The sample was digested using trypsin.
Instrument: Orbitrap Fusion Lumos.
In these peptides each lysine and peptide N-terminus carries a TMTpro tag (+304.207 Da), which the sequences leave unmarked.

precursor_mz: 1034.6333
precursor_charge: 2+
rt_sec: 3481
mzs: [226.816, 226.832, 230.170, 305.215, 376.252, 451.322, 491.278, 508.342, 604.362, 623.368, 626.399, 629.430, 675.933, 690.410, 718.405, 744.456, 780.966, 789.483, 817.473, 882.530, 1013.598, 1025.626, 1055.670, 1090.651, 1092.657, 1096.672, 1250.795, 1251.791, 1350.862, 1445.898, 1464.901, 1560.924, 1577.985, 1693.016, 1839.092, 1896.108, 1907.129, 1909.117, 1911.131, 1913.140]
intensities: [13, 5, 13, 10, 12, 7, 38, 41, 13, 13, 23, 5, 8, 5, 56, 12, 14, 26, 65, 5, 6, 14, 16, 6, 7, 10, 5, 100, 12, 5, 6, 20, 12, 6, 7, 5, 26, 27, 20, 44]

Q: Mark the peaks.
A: y6 = 1251.79 | b5 = 817.47 | b4 = 718.41 | y2 = 508.34 | b2 = 491.28 | a5 = 789.48 | y6 2+ = 626.40 | b9 = 1560.92 | y4 = 1055.67 | b9 2+ = 780.97 | precursor-H2O 2+ = 1025.63 | b3 = 604.36 | y3 = 623.37 | internal PVKD = 744.46 | y9 = 1577.99 | b1 = 376.25 | y7 = 1350.86 | whole tag = 305.22 | y7 2+ = 675.93 | y1 = 451.32 | y8 = 1464.90 | y10 = 1693.02 | b7 = 1013.60 | a4 = 690.41 | internal PVK = 629.43 | b8 = 1445.90

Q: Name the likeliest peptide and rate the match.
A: ADLNVPVKDGK, probability 99%